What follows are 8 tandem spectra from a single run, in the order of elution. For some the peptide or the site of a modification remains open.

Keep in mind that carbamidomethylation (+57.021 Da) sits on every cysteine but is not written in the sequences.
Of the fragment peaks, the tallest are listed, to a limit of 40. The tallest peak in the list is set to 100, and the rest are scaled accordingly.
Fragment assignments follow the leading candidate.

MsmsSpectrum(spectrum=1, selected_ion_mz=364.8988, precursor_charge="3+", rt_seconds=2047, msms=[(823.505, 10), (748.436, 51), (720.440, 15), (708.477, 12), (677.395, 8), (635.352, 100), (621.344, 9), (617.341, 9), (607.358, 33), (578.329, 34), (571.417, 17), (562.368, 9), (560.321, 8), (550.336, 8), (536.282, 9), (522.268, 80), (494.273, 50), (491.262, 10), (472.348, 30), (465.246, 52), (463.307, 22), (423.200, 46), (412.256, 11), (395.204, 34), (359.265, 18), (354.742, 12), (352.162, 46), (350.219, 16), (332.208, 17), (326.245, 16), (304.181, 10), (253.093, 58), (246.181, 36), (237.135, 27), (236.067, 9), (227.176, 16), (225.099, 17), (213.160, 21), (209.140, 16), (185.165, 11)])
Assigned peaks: {"522.268": "b5", "465.246": "int LDHV", "494.273": "a5", "352.162": "int DHV", "423.200": "int GLDH", "246.181": "y2", "472.348": "y4", "359.265": "y3", "571.417": "y5", "326.245": "int VLL", "350.219": "int HVL", "354.742": "y6++", "708.477": "y6", "412.256": "y7++", "823.505": "y7"}
Ranking:
  VGLDHVLLVK | 99%
Chemical formula: C51H89N13O13
Theoretical neutral mass: 1091.6703 Da
Intensity explained: 45%
Bond coverage: 6 of 9
Stretches of unproven order: V1-L3, V9-K10

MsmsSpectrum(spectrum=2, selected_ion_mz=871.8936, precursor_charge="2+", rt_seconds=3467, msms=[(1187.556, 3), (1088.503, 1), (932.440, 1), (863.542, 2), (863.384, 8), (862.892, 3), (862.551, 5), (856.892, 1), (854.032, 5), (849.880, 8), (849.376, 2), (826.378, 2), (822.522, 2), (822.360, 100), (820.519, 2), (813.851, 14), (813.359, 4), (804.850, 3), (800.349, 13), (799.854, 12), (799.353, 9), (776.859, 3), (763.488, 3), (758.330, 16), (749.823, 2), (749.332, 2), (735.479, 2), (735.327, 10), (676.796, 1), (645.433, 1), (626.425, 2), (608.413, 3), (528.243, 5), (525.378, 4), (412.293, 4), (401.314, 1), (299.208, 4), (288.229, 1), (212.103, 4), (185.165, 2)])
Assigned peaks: nothing assigned
Ranking: no reliable match

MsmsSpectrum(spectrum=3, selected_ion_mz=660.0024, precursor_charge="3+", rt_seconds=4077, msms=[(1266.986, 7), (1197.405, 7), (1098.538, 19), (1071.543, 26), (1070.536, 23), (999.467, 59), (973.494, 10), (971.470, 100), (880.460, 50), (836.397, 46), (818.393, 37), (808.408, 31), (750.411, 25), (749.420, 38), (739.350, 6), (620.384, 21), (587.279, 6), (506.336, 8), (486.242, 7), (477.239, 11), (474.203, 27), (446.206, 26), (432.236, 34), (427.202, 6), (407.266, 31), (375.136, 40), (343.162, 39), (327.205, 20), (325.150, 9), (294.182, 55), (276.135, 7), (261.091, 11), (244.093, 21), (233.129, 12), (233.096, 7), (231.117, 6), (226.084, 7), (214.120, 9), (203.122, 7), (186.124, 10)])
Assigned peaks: {"971.470": "a8", "999.467": "b8", "294.182": "y2", "880.460": "y7", "375.136": "int MEN", "343.162": "int ENV", "749.420": "y6", "818.393": "b7-H2O", "432.236": "b3", "407.266": "y3", "474.203": "int VMEN", "1071.543": "a9 isotope", "1070.536": "a9", "244.093": "int EN", "327.205": "int NVL", "1098.538": "b9", "261.091": "int ME", "186.124": "int NV-CO", "214.120": "int NV", "325.150": "int ENV-H2O", "506.336": "y4", "203.122": "int VM-CO", "233.096": "int ME-CO", "276.135": "b2", "226.084": "int EN-H2O", "231.117": "int VM"}
Ranking:
  FQRPYGSYVMENVLFK | 99%
Chemical formula: C93H136N22O24S
Theoretical neutral mass: 1976.9819 Da
Intensity explained: 76%
Bond coverage: 8 of 15
Stretches of unproven order: F1-Q2, P4-Y8, E11-N12, F15-K16

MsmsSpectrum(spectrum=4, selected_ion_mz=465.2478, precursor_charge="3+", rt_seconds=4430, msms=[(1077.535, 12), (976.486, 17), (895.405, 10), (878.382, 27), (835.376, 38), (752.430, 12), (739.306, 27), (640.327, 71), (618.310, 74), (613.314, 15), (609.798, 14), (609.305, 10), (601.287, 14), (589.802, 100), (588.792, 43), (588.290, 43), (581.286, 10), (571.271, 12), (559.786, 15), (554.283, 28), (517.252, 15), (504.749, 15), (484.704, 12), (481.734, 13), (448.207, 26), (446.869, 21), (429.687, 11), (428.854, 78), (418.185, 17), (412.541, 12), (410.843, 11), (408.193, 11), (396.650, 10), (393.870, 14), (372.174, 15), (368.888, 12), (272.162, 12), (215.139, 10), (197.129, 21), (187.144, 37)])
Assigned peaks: nothing assigned
Ranking: unidentified

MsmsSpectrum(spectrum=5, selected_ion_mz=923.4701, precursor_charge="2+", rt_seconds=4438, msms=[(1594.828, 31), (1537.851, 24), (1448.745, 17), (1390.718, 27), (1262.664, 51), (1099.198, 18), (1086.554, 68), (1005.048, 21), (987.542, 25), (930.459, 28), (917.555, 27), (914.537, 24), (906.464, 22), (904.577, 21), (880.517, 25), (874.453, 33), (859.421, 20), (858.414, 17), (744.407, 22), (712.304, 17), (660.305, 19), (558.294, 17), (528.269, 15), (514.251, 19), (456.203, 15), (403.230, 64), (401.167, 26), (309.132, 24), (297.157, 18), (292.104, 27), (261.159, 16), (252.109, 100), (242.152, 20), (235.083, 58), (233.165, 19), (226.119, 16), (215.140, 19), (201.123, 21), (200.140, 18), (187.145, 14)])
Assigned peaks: {"252.109": "b2", "403.230": "y3", "235.083": "b2-NH3", "1262.664": "y11", "874.453": "y8", "1594.828": "y14", "292.104": "b3-NH3", "1390.718": "y12", "987.542": "y9", "309.132": "b3", "242.152": "int QL", "456.203": "b4"}
Ranking:
  NHGFQFQLGSVIDIDR | 90%
Chemical formula: C82H124N24O25
Theoretical neutral mass: 1844.9169 Da
Intensity explained: 44%
Bond coverage: 7 of 15
Stretches of unproven order: N1-H2, F6-Q7, G9-D13, I14-R16

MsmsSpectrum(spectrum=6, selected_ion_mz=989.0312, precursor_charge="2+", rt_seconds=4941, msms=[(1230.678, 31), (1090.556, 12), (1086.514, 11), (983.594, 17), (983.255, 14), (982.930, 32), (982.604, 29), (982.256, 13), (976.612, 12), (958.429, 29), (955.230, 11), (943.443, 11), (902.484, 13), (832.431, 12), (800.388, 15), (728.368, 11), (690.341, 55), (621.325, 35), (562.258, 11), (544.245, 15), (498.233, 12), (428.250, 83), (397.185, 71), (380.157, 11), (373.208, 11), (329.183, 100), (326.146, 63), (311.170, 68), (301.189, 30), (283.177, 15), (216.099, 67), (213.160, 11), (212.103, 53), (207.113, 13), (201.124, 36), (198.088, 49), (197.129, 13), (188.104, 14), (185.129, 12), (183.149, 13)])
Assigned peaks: nothing assigned
Ranking: not identified

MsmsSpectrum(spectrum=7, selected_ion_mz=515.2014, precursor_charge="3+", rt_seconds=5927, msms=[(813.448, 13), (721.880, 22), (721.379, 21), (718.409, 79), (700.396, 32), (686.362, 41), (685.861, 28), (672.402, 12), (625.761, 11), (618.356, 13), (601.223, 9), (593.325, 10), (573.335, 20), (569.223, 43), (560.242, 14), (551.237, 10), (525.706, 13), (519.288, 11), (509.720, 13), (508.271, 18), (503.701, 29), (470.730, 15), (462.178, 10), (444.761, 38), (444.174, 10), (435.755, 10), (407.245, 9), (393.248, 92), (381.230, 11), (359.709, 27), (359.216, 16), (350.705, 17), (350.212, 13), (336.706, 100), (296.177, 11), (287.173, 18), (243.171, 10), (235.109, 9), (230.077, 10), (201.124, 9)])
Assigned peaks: nothing assigned
Ranking: unidentified

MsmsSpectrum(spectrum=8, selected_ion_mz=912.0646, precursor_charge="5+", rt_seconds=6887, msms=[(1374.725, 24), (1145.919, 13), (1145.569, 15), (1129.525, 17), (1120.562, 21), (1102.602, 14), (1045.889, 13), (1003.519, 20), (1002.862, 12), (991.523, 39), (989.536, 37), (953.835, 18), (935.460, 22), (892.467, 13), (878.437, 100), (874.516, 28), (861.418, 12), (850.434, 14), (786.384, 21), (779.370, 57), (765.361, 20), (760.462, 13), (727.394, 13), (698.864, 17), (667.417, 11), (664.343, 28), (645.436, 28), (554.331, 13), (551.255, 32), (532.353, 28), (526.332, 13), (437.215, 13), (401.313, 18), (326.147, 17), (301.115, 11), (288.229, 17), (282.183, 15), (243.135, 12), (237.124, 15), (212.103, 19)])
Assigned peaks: nothing assigned
Ranking: unidentified

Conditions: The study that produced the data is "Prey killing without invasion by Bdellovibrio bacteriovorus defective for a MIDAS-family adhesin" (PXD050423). Proteomics of empty E. coli prey bdelloplasts left after predation by a Bdellovibrio bacteriovorus mutant lacking the MIDAS adhesin gene bd0875. The aim was to show that predator proteins secreted during failed invasion remain in the dead prey. A single enriched sample was analysed. Sample details: organism: Escherichia coli prey with Bdellovibrio bacteriovorus predator; strain: B. bacteriovorus HD100 Δbd0875 on E. coli S17-1; material: empty bdelloplasts enriched by Percoll gradient; genotype: predator deletion of bd0875 (MIDAS adhesin). The peptides result from digestion with trypsin. How were the spectra acquired? On Q Exactive, using HCD.